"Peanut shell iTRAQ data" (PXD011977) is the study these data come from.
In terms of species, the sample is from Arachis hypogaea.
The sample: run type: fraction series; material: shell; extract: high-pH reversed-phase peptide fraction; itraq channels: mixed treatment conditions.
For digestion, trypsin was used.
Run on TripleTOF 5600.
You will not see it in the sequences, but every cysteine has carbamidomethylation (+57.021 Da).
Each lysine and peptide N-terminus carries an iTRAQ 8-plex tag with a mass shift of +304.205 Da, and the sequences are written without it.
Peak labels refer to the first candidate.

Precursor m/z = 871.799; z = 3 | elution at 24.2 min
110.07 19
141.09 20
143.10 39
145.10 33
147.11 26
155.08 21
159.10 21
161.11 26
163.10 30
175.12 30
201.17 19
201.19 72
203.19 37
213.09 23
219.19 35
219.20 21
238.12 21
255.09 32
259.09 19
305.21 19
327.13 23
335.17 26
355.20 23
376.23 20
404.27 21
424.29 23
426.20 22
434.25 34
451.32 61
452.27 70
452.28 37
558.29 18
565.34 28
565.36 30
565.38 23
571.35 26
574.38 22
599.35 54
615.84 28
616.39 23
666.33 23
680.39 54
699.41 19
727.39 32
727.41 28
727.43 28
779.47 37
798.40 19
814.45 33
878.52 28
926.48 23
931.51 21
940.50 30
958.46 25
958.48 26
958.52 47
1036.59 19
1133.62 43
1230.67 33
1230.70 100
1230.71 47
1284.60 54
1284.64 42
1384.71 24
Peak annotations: 451.32 [y1], 565.36 [y2], 680.39 [y3], 779.47 [y4], 878.52 [y5], 1036.59 [y7], 1230.70 [y9], 452.28 [b1], 599.35 [b2], 727.41 [b3], 814.45 [b4], 958.48 [b6], 1284.60 [b9], 940.50 [b6-H2O], 424.29 [a1], 571.35 [a2], 699.41 [a3], 327.13 [PDN internal], 355.20 [PGTV internal], 426.20 [PDNV internal], 305.21 [cleaved tag]
Plausible peptides:
  FFQSGSPDNVPPGTVVDNK, probability 99%
Elemental formula: C103[13C]14H181N29[15N]2O36; Intensity explained: 37%; Bonds covered: 13 of 18; Neutral mass: 2612.375 Da; Order not shown by the fragments: G5-S6, P7-N9, G13-T14